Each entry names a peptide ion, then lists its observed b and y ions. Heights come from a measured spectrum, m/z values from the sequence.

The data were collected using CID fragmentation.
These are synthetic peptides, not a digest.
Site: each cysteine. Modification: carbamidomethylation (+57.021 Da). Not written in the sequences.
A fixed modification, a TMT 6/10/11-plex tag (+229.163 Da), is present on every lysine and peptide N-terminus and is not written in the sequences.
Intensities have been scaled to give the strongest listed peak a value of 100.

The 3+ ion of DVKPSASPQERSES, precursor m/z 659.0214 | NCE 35
620.869 | 100 "b8^2"
815.934 | 67 "y13^2"
572.342 | 66 "b7^2"
749.419 | 44 "b10^2"
401.265 | 36 "b3^2"
1174.533 | 34 "y11"
528.826 | 29 "b6^2"
345.197 | 24 "b1"
832.380 | 24 "y7"
684.898 | 21 "b9^2"
766.399 | 21 "y12^2"
493.308 | 18 "b5^2"
478.226 | 17 "y4"
919.412 | 14 "y8"
444.266 | 10 "b2"
735.327 | 10 "y6"
801.523 | 9 "b3"
990.449 | 8 "y9"
416.693 | 7 "y7^2"
587.770 | 7 "y11^2"
607.268 | 7 "y5"
449.792 | 3 "b4^2"
1077.481 | 3 "y10"
1143.677 | 3 "b7"
495.728 | 2 "y9^2"
827.470 | 2 "b11^2"
304.138 | 1 "y5^2"
460.209 | 1 "y8^2"
539.244 | 1 "y10^2"
935.507 | 1 "b13^2"
985.608 | 1 "b5"
1056.645 | 1 "b6"

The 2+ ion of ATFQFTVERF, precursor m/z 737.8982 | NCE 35
655.359 | 100 "b9^2"
677.382 | 38 "b4"
1153.609 | 33 "b8"
1174.589 | 31 "y9"
925.498 | 25 "b6"
926.473 | 20 "y7"
824.450 | 18 "b5"
1024.567 | 17 "b7"
322.187 | 16 "y2"
549.323 | 16 "b3"
1073.542 | 15 "y8"
301.207 | 14 "b1"
798.414 | 12 "y6"
651.346 | 10 "y5"
402.255 | 9 "b2"
550.298 | 6 "y4"
451.230 | 4 "y3"
463.740 | 4 "y7^2"
587.798 | 2 "y9^2"
537.274 | 1 "y8^2"

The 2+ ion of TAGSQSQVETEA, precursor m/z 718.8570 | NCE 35
674.367 | 100 "b5"
988.526 | 57 "b8"
1117.569 | 48 "b9"
889.458 | 43 "b7"
548.256 | 19 "y5"
1218.616 | 19 "b10"
320.145 | 14 "y3"
449.188 | 14 "y4"
676.315 | 10 "y6"
763.347 | 10 "y7"
459.276 | 5 "b3"
761.399 | 5 "b6"

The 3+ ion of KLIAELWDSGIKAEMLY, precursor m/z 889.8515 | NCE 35
714.437 | 100 "b8^2"
563.884 | 56 "b6^2"
507.342 | 46 "b5^2"
1121.674 | 46 "b14^2"
1021.635 | 44 "b12^2"
1187.195 | 44 "b15^2"
786.464 | 36 "b10^2"
843.006 | 36 "b11^2"
757.953 | 31 "b9^2"
1057.153 | 28 "b13^2"
983.543 | 26 "y6"
1240.681 | 23 "y9"
656.923 | 18 "b7^2"
1126.760 | 13 "b6"
1153.649 | 13 "y8"
1355.708 | 13 "y10"
407.302 | 10 "b3^2"
984.521 | 10 "y15^2"
442.820 | 8 "b4^2"
813.596 | 8 "b3"
1013.676 | 8 "b5"
1096.627 | 8 "y7"
1243.737 | 8 "b16^2"
587.428 | 5 "b1"
626.285 | 5 "y5"
1427.866 | 5 "b8"
1541.787 | 5 "y11"
350.760 | 3 "b2^2"
700.512 | 3 "b2"
1312.839 | 3 "b7"